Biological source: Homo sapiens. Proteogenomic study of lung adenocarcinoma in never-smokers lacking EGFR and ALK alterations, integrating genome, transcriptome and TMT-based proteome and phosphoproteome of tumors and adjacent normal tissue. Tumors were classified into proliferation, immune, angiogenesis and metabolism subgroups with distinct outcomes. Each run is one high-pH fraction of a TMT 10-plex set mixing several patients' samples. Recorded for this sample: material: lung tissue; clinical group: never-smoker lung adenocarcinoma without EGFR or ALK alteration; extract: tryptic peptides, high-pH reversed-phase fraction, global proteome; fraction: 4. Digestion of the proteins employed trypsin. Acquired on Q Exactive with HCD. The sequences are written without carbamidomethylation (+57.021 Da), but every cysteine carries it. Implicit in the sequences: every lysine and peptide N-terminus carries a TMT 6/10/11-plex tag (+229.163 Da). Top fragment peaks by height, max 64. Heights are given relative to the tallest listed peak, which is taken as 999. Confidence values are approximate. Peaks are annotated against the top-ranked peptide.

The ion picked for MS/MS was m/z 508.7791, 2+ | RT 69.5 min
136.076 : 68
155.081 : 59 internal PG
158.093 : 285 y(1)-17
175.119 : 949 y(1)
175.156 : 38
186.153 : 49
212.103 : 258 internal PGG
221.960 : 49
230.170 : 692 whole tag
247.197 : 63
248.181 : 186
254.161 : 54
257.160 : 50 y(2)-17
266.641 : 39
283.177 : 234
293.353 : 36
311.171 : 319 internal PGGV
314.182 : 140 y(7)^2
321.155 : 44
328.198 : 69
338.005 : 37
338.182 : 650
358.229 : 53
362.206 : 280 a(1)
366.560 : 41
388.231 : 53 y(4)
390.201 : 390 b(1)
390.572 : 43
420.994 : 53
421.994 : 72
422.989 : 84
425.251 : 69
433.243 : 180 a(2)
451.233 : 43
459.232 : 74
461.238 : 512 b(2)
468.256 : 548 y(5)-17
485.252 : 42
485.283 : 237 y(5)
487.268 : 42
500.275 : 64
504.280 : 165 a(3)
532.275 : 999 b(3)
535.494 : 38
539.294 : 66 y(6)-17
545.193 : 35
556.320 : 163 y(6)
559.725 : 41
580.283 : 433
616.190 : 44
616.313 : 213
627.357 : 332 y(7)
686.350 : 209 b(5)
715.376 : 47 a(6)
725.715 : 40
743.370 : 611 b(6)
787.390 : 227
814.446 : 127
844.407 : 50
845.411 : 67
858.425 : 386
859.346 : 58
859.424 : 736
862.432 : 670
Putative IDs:
- CAAPGGVR	high, 99%
Chemical formula: C39[13C]4H74N13[15N]O12S
Theoretical neutral mass: 1015.5436 Da
Error: +0.1 ppm
Matched intensity: 58%
Bond coverage: 7 of 7
From protein: 182 kDa tankyrase-1-binding protein (TNKS1BP1, Q9C0C2)
Order taken from the database: none